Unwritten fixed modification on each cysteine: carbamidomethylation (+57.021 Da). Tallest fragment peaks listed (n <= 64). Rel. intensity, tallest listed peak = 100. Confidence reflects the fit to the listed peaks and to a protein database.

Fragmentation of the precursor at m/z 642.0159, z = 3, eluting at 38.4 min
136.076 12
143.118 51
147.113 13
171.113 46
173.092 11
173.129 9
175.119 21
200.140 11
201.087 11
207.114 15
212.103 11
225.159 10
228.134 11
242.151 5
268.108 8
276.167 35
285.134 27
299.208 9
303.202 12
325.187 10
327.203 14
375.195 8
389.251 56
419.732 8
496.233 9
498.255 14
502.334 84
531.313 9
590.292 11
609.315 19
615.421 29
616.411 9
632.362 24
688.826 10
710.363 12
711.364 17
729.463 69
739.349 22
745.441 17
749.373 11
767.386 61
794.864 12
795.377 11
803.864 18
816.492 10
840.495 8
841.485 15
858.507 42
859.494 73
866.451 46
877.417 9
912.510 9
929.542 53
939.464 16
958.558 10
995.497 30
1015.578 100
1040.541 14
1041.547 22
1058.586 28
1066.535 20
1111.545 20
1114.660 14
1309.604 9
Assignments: 175.119 y1 +R | 276.167 y2 +T | 389.251 y3 +L | 502.334 y4 +L | 615.421 y5 +L | 729.463 y6 +N | 858.507 y7 +E | 929.542 y8 +A | 1058.586 y9 +E | 285.134 b2 +FH | 496.233 b4 +PN | 609.315 b5 +I | 710.363 b6 +T | 767.386 b7 +G | 866.451 b8 +V | 995.497 b9 +E | 498.255 b9^2 | 1066.535 b10 +A | 299.208 y5-H2O^2 | 840.495 y7-H2O | 841.485 y7-NH3 | 912.510 y8-NH3 | 749.373 b7-H2O | 375.195 b7-H2O^2 | 173.092 internal-EA-CO | 200.140 internal-NI-CO | 201.087 internal-EA | 212.103 internal-PN | 228.134 internal-NI | 325.187 internal-PNI
Likeliest peptide: FHPNITGVEAENLLLTR, 99%
Modified residues: none
Formula: C86H138N24O26
Protein: Tyrosine-protein phosphatase non-receptor type 11 (PTPN11, Q06124)
Protein's organism: Homo sapiens
Likely co-fragmented peptide: GLVGVNLTLDGVK/2 at m/z 642.88, with 147.113 y1 | 171.113 b2 | 303.202 y3 | 327.203 b4 | 531.313 y5 | 632.362 y6 | 745.441 y7 | 859.494 y8 | 958.558 y9 | 1015.578 y10

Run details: Sample species: Homo sapiens. Deep proteome profiling of two hepatocellular carcinoma cell lines, Hep3B and MHCC97H, for the Chinese Human Proteome Project covering chromosomes 1, 8 and 20. Each cell line lysate was digested and separated into 24 fractions, and each was analysed in two technical replicates. Fragmentation | HCD.